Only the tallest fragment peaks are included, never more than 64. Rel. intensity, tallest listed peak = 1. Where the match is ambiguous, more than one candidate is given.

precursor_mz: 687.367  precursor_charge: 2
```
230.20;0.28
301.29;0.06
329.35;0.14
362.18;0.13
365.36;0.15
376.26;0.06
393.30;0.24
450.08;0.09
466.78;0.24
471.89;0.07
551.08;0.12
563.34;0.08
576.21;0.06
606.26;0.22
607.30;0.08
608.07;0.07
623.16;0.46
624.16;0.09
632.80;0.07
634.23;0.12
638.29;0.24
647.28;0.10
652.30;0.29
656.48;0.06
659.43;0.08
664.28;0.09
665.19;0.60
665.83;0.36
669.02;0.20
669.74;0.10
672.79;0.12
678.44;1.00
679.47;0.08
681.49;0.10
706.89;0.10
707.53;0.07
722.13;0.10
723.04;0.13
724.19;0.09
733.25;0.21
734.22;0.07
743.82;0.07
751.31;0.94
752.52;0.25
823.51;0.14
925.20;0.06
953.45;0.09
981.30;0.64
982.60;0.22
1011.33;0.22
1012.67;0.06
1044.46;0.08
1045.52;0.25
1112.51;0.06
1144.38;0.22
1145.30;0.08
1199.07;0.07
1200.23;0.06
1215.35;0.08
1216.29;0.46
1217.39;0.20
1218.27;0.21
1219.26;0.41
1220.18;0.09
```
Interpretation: [TMT6plex]-YGTTVPYTSR (99%)
Calculated monoisotopic mass: 1372.7190 Da; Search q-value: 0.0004; Observed mass: 1372.719 Da
Matched peaks: 623.16 is y(5) | 722.13 is y(6) +V | 823.51 is y(7) +T | 981.30 is y(9) +GT | 393.30 is b(1) +[TMT6plex]-Y | 450.08 is b(2) +G | 551.08 is b(3) +T | 652.30 is b(4) +T | 751.31 is b(5) +V | 1011.33 is b(7) +PY | 1112.51 is b(8) +T | 606.26 is y(5)-NH3 | 634.23 is b(4)-H2O | 733.25 is b(5)-H2O | 678.44 is precursor-H2O(2+) | 607.30 is y(5)-NH3 M+1 | 734.22 is b(5)-H2O M+1

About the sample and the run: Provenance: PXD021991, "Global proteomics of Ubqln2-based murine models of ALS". Species listed for the study: Homo sapiens and Mus musculus. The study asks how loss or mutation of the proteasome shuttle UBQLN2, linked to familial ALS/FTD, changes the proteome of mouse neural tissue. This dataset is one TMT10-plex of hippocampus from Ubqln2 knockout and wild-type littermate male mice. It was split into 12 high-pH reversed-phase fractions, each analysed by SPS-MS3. Recorded for this sample: material: hippocampus; tmt channels: Ubqln2 knockout and wild type littermates mixed; method: TMT10-plex SPS-MS3, Orbitrap Fusion; fraction: 5. Digestion of the proteins employed trypsin. Peptides were fragmented with CID. The fragment scans are low resolution (about ±0.5 m/z).